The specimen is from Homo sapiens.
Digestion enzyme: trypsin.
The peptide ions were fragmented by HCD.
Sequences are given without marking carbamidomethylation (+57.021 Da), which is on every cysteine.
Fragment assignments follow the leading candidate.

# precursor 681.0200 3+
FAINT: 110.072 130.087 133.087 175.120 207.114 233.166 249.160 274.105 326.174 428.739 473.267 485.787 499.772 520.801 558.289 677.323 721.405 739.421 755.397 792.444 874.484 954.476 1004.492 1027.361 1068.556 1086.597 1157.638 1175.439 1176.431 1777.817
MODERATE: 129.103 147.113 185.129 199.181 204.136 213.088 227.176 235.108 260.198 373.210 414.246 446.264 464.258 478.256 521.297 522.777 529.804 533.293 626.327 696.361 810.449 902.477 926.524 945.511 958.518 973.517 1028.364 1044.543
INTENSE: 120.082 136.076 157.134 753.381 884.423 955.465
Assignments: {"y1": 147.113, "y2": 260.198, "y4": 446.264, "y5": 533.293, "y6": 696.361, "y7": 753.381, "y8": 884.423, "y9": 955.465, "y10": 1068.556, "b3": 414.246, "b5": 626.327, "b6": 739.421, "b7": 902.477, "b8": 973.517, "b9": 1086.597, "b10": 1157.638, "y1-H2O": 129.103, "y1-NH3": 130.087, "b6-H2O": 721.405, "b8-H2O²⁺": 478.256, "a7": 874.484, "internal-AL-CO": 157.134, "internal-AL": 185.129, "internal-YA-CO": 207.114, "internal-PD": 213.088, "internal-YA": 235.108, "internal-SGQ(+0.98)": 274.105, "internal-PDL": 326.174, "Imm-Y": 136.076}
Top candidate: EKRPDLYALAMGYSGQ(+0.98)LK 99%
PTMs: deamidation on Q16
Molecular formula: C91H145N23O28S
Monoisotopic mass: 2040.0350 Da
Matched intensity: 62%
Protein match: THO complex subunit 2 (THOC2, Q8NI27)
Protein's organism: Homo sapiens
Observed mass: 2040.038 Da